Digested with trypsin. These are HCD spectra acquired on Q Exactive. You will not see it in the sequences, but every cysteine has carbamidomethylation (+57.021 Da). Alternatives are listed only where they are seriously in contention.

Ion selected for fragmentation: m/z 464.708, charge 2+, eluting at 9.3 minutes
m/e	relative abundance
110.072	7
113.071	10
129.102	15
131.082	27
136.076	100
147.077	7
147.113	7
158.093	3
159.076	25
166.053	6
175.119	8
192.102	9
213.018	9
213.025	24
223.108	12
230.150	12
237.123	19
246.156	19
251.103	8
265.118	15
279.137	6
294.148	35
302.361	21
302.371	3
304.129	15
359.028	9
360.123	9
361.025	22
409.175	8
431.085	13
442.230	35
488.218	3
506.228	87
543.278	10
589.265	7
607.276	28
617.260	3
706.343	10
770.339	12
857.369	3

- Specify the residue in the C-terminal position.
  That is lysine (K).

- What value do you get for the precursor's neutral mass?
  Neutral mass = 2 × (m/z − 1.00728) = 927.401 Da.

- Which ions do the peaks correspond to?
  147.113  y1
294.148  y2
409.175  y3
506.228  y4
607.276  y5
770.339  y6
857.369  y7
159.076  b2
129.102  y1-H2O
230.150  y2-CH4SO
442.230  y4-CH4SO
488.218  y4-H2O
543.278  y5-CH4SO
589.265  y5-H2O
706.343  y6-CH4SO
304.129  b3-H2O
617.260  b6-H2O
131.082  a2
223.108  internal-SY-CO
237.123  internal-YT-CO
251.103  internal-SY
265.118  internal-YT
360.123  internal-PDM(ox)
136.076  imm. Y

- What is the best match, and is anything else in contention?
  ASYTPDM(ox)K
Assignment confidence: 0.99

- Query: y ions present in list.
  y1, y2, y3, y4, y5, y6 and y7.

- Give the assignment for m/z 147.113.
  The peak at m/z 147.113 is the ion y1, which here means the last residue (K), charge 1+.